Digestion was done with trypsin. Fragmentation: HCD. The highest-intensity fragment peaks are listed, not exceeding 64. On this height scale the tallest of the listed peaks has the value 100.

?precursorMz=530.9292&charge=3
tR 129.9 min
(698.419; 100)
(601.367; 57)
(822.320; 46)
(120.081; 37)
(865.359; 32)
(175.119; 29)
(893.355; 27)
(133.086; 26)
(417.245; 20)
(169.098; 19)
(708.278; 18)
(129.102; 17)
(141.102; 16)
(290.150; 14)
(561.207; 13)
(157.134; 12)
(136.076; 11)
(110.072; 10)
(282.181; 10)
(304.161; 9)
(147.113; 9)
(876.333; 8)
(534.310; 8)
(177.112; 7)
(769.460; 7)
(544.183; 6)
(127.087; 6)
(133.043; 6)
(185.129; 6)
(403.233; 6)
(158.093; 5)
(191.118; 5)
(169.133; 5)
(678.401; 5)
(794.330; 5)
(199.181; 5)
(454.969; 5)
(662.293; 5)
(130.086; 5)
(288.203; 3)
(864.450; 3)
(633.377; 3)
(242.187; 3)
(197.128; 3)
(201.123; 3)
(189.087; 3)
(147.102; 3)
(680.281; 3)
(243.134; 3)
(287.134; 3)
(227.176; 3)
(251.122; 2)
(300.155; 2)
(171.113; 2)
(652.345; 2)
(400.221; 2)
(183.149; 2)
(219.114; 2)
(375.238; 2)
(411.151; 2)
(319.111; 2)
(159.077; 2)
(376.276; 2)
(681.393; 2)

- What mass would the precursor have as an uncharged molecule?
  1589.766 Da. Working: subtract the proton mass 1.00728 from the m/z, then multiply by 3.

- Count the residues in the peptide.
  The peptide is 13 residues long.

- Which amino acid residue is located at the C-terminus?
  Arginine [R].

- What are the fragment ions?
  175.119 y1 +R | 304.161 y2 +E | 417.245 y3 +L | 601.367 y5 +AL | 698.419 y6 +P | 769.460 y7 +A | 561.207 b4 | 708.278 b5 +F | 822.320 b6 +N | 893.355 b7 +A | 158.093 y1-NH3 | 287.134 y2-NH3 | 400.221 y3-NH3 | 681.393 y6-NH3 | 544.183 b4-NH3 | 876.333 b7-NH3 | 133.043 a1 | 680.281 a5 | 794.330 a6 | 865.359 a7 | 141.102 AP-CO internal | 157.134 AL-CO internal | 169.098 AP internal | 185.129 AL internal | 199.181 LL-CO internal | 227.176 LL internal | 243.134 LE internal | 282.181 PAL internal | 120.081 immonium F

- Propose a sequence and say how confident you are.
  C[+57.0215]ERDFNAPALLER
P(correct): 99%

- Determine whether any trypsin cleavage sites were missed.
  Number missed: 1, directly after R3.

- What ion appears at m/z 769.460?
  m/z 769.460 is labelled y7, which refers to the last 7 residues (APALLER), charge 1+.

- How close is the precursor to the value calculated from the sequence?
  The theoretical m/z is 530.9280, which gives an error of +2.4 ppm.